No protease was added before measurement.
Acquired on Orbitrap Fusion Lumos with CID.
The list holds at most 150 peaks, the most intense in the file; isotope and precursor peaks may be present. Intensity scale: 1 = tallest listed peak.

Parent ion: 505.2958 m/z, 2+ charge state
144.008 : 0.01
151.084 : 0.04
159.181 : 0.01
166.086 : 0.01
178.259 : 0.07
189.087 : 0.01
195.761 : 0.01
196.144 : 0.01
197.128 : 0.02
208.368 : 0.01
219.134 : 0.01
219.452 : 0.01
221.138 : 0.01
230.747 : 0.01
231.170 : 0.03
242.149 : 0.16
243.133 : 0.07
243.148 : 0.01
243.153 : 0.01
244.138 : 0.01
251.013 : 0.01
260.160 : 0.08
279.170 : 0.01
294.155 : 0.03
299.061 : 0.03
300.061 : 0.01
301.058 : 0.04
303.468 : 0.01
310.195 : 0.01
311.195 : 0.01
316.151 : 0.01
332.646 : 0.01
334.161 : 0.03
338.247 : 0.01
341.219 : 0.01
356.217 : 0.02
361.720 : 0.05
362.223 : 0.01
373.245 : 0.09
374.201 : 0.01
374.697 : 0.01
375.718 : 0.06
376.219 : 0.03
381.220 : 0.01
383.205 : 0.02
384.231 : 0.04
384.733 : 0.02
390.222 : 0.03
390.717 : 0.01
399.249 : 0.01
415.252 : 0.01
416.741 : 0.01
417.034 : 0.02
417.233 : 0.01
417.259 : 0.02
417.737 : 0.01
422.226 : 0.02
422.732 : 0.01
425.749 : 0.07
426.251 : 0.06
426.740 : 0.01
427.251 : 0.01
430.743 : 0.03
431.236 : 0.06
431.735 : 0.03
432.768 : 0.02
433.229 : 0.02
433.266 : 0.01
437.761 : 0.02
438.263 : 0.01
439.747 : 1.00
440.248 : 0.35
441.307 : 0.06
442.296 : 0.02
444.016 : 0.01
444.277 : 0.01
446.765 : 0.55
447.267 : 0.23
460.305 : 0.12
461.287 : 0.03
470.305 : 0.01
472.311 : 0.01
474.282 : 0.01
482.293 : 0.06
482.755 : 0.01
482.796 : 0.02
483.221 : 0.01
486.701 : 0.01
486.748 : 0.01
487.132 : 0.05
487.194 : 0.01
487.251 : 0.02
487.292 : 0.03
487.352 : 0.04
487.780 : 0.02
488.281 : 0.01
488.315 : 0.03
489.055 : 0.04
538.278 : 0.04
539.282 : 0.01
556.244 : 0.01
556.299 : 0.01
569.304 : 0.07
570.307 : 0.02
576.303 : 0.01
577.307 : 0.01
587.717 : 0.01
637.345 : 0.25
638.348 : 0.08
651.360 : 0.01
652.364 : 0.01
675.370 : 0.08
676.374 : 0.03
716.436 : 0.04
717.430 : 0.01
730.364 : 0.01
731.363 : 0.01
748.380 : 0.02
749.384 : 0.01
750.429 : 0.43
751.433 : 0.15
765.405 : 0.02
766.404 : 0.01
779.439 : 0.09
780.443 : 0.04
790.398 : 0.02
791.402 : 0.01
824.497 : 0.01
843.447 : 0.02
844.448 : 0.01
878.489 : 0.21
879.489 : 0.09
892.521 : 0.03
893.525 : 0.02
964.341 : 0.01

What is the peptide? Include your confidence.
- VGHPFVIQL: 99%

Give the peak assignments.
439.75 is b8(2+), 750.43 is b7, 440.25 is b8(2+) 13C, 637.35 is b6, 878.49 is b8, 242.15 is y2-H2O, 751.43 is b7 13C, 879.49 is b8 13C, 373.25 is y3, 260.16 is y2, 638.35 is b6 13C, 243.13 is y2-NH3, 375.72 is b7(2+), 431.24 is b8-NH3(2+), 538.28 is b5, 716.44 is y6, 430.74 is b8-H2O(2+), 294.16 is b3, 376.22 is b7(2+) 13C, 431.74 is b8-NH3(2+) 13C, 356.22 is y3-NH3, 472.31 is y4, 244.14 is y2-NH3 13C, 341.22 is internal-VIQ, 539.28 is b5 13C, 243.15 is y2-H2O 13C

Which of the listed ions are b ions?
b3, b5, b6, b7 and b8.

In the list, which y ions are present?
y2, y3, y4 and y6.

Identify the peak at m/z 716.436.
That's y6 at m/z 716.436, in other words the last 6 residues (PFVIQL), charge 1+.